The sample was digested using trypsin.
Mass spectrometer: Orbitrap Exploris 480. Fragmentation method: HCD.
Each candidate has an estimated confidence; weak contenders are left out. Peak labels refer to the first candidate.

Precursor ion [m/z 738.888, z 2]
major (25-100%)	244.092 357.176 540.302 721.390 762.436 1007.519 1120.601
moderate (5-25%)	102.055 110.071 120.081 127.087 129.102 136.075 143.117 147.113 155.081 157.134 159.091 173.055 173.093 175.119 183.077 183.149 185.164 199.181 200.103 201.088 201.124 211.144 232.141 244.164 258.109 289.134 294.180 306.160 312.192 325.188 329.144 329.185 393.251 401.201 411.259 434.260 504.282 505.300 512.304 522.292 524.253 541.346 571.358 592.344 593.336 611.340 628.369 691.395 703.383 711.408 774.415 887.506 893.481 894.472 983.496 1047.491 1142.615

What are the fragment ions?
147.113 y1 +K
434.260 y4 +SSI
505.300 y5 +A
691.395 y7 +SV
762.436 y8 +A
893.481 y9 +M
1007.519 y10 +N
1120.601 y11 +I
173.055 b2 +DG
244.092 b3 +A
357.176 b4 +I
129.102 y1-18

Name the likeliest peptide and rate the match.
DGAIINMASVASSIK (0.99)

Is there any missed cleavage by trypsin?
No site was missed.